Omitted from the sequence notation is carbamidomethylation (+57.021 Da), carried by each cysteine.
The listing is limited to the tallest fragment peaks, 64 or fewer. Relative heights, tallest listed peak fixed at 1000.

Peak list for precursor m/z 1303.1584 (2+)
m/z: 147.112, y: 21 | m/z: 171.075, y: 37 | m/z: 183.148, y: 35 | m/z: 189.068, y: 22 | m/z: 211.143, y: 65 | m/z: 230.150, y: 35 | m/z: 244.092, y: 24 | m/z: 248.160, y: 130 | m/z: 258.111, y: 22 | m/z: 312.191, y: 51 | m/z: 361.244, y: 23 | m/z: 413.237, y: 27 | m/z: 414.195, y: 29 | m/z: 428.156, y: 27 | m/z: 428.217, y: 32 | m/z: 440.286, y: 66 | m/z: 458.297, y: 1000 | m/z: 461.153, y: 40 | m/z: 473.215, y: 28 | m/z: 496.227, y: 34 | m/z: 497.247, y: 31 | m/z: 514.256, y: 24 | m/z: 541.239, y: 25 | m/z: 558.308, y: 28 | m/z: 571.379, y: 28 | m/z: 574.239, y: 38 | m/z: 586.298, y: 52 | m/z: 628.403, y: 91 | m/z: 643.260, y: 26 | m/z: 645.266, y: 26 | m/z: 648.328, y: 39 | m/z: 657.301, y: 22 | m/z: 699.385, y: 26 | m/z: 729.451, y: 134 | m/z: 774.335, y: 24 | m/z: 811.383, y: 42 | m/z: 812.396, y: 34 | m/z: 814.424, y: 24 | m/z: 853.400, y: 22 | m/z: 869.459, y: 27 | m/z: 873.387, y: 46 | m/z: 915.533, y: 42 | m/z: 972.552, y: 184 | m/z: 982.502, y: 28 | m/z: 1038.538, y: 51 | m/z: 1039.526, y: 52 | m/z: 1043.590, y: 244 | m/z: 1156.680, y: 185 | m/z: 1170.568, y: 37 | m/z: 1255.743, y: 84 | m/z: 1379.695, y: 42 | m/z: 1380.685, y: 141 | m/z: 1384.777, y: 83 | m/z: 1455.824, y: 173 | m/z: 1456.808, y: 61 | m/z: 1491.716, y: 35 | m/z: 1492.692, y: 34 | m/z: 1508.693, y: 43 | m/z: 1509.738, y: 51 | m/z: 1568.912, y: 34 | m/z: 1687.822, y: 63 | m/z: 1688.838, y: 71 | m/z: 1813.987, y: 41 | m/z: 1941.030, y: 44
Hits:
- GMSTSLSEEDIAEVIAGWTGIPLTK	0.99
Modified residues: none
Formula: C114H185N27O40S
Backbone bonds with an ion: 16 of 24
Protein: ATP-dependent Clp protease ATP-binding subunit ClpC (clpC, Q99W78)
Observed mass: 2604.302 Da
Specificity: one end was not made by the enzyme
Stretches of unproven order: G1-M2, S3-D10
Fragment matches:
  147.112 y1
  183.148 int IP-CO
  189.068 b2
  211.143 int IP
  230.150 y2-H2O
  248.160 y2
  312.191 int PLT
  361.244 y3
  413.237 int IAEV
  440.286 y4-H2O
  458.297 y4
  461.153 int SEED
  571.379 y5
  628.403 y6
  729.451 y7
  915.533 y8
  972.552 y9
  1043.590 y10
  1156.680 y11
  1255.743 y12
  1384.777 y13
  1455.824 y14
  1568.912 y15

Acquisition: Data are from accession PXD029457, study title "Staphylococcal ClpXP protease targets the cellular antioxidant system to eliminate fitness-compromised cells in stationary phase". Source organism: Staphylococcus aureus. The proteins were cleaved with trypsin. MS used: Orbitrap Fusion Lumos.